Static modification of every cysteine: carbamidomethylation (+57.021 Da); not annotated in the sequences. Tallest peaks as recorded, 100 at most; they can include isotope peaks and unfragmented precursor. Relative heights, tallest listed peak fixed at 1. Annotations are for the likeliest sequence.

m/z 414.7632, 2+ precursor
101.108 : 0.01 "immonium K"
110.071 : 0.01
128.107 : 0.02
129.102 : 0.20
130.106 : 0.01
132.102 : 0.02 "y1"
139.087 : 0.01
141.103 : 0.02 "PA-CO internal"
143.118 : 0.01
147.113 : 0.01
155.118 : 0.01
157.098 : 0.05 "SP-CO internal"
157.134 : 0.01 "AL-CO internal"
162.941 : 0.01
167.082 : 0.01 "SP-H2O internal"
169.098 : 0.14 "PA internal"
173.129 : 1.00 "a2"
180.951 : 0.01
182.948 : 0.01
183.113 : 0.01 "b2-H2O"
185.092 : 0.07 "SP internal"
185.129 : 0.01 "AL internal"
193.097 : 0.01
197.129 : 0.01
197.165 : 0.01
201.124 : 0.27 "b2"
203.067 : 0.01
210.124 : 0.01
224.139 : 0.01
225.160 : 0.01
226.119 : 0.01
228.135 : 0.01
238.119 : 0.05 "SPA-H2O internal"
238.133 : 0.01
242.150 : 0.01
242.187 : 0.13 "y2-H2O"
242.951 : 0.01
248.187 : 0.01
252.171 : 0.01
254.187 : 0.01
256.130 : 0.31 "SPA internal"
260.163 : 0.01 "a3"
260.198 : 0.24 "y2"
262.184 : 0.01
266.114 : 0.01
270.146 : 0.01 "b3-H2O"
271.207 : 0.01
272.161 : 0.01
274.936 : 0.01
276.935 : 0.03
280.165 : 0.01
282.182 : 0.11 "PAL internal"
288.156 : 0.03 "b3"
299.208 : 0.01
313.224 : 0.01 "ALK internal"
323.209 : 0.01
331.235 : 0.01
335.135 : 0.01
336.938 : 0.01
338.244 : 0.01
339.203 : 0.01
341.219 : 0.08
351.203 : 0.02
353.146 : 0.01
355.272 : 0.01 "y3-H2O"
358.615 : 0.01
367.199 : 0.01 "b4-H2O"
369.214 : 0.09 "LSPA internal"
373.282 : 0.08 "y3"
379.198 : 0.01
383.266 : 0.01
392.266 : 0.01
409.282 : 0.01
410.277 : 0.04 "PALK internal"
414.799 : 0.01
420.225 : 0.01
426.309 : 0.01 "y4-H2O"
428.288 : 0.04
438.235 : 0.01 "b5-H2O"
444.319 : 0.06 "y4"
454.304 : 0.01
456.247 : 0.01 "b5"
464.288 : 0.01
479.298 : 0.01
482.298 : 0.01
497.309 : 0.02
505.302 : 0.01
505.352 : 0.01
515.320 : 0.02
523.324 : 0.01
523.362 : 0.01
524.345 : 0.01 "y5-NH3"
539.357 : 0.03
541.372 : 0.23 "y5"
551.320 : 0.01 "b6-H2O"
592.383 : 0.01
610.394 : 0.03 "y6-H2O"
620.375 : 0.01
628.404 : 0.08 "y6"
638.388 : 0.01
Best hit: SLSPALKL
Estimated probability: 99%
Mods: none
Chemical formula: C38H69N9O11
Bonds covered: 6 of 7
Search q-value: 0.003
Species: Caenorhabditis elegans
Neutral mass: 827.512 Da
Order not fixed by the main ion series: S1-L2

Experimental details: Biological source: Caenorhabditis elegans. Experimental condition: strain: syp-4::ha(ie29); gfp::cosa-1(meIs8); genotype: HA-tagged SYP-4, GFP-tagged COSA-1; material: meiotic nuclei from germline; time: young adult (48 hours after L1); medium: peptone-enriched nematode growth medium with E. coli OP50; treatment: bait: anti-HA antibody (SYP-4::HA); extract: anti-HA immunoprecipitation, in-gel digestion. Proteolytic enzyme: chymotrypsin.